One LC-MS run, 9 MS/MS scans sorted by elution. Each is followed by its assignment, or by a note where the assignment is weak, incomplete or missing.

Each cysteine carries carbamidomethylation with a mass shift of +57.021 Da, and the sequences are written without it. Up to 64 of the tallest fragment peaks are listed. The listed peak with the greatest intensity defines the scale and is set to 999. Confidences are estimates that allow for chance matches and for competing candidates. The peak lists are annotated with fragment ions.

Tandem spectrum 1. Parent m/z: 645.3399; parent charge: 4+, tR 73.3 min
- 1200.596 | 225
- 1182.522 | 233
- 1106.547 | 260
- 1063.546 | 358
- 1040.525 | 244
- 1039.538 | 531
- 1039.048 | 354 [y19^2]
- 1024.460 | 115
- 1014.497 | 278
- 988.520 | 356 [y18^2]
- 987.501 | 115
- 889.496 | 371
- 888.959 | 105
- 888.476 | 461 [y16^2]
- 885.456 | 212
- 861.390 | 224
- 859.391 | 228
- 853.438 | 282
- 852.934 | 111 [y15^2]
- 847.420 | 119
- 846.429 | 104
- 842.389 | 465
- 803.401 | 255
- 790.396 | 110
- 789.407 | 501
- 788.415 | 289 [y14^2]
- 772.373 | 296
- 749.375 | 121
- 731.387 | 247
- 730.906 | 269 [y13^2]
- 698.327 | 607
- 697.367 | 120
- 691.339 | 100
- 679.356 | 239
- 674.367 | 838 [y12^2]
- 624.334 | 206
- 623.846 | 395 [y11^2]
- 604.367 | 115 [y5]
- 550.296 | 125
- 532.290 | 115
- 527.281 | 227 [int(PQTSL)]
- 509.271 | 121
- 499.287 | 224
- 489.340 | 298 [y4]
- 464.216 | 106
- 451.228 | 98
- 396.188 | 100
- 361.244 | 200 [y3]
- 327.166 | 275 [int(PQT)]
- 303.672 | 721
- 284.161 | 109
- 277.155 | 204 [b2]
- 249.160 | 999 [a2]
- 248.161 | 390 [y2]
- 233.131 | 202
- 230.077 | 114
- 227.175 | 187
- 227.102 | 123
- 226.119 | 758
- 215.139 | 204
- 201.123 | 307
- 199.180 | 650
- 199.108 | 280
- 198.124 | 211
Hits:
1. LYPQTSLAEDITGNRDSIDKLTK (confidence 0.99)
Modified residues: none; Chemical formula: C111H184N30O40; Species: Streptococcus mutans; Order not fixed by the main ion series: L1-Y2, P3-Q4, S6-L7, G13-I18, T22-K23

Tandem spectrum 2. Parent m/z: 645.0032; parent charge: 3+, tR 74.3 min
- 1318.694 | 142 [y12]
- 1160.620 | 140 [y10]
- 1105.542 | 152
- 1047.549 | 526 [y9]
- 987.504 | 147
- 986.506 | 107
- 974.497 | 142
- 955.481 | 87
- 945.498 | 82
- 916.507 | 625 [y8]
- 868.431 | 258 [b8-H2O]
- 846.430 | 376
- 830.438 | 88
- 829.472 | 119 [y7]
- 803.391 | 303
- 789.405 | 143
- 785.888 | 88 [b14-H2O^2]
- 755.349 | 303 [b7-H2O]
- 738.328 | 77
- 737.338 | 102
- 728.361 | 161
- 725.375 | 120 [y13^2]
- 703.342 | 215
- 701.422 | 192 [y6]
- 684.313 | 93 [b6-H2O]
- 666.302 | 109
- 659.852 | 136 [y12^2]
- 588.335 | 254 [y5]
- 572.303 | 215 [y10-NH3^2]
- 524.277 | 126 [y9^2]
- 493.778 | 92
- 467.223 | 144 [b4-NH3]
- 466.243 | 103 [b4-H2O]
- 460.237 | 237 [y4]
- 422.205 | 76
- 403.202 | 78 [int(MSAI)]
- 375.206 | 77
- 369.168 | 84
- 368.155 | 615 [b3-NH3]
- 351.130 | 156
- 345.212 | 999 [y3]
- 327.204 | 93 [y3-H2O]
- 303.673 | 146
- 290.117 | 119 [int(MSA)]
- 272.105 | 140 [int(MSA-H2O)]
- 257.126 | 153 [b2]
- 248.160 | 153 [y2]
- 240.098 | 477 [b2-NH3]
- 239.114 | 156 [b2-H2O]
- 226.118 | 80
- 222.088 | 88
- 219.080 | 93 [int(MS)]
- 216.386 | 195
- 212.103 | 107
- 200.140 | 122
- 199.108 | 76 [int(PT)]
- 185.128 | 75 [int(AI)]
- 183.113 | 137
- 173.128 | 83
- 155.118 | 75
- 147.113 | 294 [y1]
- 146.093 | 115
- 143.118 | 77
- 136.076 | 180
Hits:
1. QQQVMSAIMSQIKDPTK (confidence 0.99)
Modified residues: none; Chemical formula: C81H141N23O27S2; Species: Streptococcus mutans; Order not fixed by the main ion series: Q3-V4, S6-A7
Another precursor seems to contribute: DFKPDTVIAVGGGSALDAAK, 3+, precursor 644.67. Ions: y9 789.405, b7 803.391, y10 846.430, y11 945.498

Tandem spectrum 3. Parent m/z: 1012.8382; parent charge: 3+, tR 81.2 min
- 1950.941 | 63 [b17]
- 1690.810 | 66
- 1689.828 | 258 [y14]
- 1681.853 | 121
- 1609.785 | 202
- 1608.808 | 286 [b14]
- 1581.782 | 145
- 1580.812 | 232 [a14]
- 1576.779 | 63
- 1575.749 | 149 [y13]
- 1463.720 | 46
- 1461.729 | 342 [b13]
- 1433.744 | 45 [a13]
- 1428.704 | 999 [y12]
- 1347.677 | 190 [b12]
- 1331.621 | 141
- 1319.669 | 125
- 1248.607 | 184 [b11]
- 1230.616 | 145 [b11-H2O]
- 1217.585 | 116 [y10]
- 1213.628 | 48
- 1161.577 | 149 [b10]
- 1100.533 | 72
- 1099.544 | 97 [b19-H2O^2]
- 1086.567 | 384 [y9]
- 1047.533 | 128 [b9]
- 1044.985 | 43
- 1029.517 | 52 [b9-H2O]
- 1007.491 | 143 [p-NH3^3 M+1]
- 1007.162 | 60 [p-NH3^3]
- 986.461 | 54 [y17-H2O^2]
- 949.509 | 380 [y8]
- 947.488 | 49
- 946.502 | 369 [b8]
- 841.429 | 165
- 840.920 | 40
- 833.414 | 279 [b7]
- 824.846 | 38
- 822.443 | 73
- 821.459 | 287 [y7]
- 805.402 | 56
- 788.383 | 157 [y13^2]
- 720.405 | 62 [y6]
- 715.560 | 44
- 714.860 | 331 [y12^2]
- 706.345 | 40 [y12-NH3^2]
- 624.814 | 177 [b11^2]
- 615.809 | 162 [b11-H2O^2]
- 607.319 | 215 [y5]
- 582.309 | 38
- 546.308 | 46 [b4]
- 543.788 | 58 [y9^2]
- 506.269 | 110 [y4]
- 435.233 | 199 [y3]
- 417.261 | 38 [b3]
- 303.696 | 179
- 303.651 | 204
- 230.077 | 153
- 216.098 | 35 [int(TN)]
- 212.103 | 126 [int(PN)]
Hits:
1. RFIETGEITNSVNFPNMHQTLTAPYR (confidence 0.99)
Modified residues: none; Chemical formula: C134H206N38O41S; Species: Streptococcus mutans; Order not fixed by the main ion series: R1-I3, T5-E7, P15-N16, P24-R26

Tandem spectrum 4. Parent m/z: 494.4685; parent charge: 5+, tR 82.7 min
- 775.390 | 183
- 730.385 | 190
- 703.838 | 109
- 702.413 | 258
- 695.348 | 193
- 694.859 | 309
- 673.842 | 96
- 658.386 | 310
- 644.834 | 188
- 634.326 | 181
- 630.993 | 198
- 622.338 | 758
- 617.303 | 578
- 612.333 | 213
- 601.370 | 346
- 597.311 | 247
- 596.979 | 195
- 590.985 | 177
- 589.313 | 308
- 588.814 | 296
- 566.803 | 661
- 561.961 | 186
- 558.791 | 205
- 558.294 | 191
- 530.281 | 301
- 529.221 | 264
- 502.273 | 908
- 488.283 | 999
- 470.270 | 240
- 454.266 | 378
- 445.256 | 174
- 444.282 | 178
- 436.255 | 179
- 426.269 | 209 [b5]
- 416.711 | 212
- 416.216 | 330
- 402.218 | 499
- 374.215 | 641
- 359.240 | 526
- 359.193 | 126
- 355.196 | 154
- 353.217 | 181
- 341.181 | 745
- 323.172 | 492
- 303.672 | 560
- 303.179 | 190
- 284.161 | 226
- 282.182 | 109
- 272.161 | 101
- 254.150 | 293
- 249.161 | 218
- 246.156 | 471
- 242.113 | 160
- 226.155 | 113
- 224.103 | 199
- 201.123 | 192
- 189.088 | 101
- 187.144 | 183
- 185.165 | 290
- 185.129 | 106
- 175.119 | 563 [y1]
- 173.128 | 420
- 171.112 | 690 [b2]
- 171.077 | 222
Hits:
1. AVAAILNELDGNEGRLTASVIADR (confidence 0.60)
2. other (confidence 0.40)

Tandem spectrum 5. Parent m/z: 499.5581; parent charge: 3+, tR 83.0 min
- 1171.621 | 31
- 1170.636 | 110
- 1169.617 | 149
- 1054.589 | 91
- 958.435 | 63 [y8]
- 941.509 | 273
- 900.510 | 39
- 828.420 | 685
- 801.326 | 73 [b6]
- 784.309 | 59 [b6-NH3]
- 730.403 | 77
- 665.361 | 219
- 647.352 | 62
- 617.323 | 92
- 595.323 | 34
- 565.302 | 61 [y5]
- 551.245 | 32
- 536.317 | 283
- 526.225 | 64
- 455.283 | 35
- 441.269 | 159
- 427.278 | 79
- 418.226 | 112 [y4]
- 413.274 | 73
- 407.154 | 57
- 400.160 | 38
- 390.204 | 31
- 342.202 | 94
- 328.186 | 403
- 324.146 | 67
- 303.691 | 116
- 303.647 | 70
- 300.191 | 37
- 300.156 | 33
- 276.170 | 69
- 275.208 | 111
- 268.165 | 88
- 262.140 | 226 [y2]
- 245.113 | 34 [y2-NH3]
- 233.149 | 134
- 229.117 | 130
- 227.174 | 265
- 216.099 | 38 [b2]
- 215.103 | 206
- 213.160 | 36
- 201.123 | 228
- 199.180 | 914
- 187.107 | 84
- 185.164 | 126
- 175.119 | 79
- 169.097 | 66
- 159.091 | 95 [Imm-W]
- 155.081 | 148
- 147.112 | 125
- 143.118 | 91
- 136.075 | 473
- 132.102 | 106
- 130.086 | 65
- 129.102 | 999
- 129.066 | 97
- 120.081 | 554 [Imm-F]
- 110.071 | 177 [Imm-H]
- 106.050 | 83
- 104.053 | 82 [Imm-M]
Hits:
1. TNWHFDMFGVKD (confidence 0.99)
Modified residues: none; Chemical formula: C69H93N17O19S; Species: Streptococcus mutans; Order not fixed by the main ion series: T1-N2, W3-H4, F5-D6, G9-V10, K11-D12
Another precursor seems to contribute: LIVDLIYEGGFKK, 3+, precursor 498.96. Ions: y1 147.112, b2 227.174, y2 275.208, b4 441.269, y5 536.317, y6 665.361, y7 828.420, y8 941.509, y9 1054.589, y10 1169.617

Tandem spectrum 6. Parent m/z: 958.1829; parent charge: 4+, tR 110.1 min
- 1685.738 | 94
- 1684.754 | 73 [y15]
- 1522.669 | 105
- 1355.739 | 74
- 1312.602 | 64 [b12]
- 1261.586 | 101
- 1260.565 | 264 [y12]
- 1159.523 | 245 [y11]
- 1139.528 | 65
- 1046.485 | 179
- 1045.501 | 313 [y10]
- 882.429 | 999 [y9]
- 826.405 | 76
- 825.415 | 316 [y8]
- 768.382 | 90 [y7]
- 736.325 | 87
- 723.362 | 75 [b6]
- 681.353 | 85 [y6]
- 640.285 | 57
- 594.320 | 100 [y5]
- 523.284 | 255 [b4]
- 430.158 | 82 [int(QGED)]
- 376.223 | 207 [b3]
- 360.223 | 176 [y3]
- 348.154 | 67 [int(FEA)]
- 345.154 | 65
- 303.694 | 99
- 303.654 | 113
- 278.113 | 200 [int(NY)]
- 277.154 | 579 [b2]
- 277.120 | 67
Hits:
1. YLVFEASTGTENYQGEDQIYNFTNYGGSSAYNVK (confidence 0.90)
Modified residues: none; Chemical formula: C171H241N41O60; Species: Streptococcus mutans; Order not fixed by the main ion series: Y1-L2, E5-A6, S7-N12, Y13-I19, Y20-F22, A30-Y31, N32-K34

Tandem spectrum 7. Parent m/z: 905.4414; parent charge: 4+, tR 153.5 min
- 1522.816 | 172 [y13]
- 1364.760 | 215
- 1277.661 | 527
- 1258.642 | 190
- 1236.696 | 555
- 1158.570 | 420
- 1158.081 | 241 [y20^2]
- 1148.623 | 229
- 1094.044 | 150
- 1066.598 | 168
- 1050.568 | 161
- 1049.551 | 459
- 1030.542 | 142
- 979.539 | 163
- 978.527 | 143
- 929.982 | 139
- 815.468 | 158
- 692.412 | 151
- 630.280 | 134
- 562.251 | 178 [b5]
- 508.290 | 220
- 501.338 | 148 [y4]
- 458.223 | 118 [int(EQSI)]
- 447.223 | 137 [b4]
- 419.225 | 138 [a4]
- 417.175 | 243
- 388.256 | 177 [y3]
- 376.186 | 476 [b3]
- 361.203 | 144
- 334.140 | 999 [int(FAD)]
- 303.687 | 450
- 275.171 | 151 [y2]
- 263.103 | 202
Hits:
1. DIFADIGDEQSIEQSLSTFSSHMTHIVEILQK (confidence 0.90)
Modified residues: none; Chemical formula: C158H248N40O55S; Species: Streptococcus mutans; Order not fixed by the main ion series: D1-F3, I6-I12, E13-F19, S20-E28, Q31-K32

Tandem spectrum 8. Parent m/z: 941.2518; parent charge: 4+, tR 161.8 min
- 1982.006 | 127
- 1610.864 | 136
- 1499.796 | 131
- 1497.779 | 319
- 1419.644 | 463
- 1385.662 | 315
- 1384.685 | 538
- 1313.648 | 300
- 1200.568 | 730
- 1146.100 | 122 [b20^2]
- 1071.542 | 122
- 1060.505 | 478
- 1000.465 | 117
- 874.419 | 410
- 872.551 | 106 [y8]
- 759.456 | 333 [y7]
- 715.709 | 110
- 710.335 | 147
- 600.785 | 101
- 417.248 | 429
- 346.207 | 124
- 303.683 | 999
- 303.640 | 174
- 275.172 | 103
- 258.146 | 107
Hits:
1. ELIKVTLLQNTDEDIHEVAEILEDEIGLETVLK (confidence 0.60)
2. other (confidence 0.40)

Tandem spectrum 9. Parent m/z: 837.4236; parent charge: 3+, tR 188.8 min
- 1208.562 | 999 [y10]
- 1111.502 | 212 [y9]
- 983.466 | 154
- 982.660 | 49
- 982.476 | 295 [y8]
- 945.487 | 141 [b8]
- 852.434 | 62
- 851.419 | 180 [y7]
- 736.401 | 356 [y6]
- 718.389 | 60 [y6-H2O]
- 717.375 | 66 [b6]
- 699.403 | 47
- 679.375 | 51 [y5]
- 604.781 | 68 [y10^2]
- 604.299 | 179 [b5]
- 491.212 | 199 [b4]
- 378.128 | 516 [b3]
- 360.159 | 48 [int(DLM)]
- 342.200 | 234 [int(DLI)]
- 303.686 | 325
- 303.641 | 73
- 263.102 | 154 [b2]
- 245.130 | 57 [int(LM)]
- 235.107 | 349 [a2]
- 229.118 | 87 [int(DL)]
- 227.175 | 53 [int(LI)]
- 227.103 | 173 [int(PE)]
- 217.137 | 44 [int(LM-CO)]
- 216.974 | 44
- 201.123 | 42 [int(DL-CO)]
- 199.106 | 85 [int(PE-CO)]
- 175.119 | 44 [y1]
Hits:
1. DFDLILLDLMLPEMDGYEVIR (confidence 0.99)
Modified residues: none; Chemical formula: C114H180N24O35S2; Order not fixed by the main ion series: D1-F2, L7-D8, L9-L11, Y17-I20

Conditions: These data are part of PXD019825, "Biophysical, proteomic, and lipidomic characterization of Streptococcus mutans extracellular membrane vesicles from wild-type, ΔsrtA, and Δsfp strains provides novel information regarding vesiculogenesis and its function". Taxonomy: Streptococcus mutans serotype C. Recorded for this sample: material: cytoplasmic membrane; medium: Terleckyj defined medium; genotype: wild type. Enzymatic digestion was performed using trypsin. Measurements were performed with Q Exactive HF as the instrument.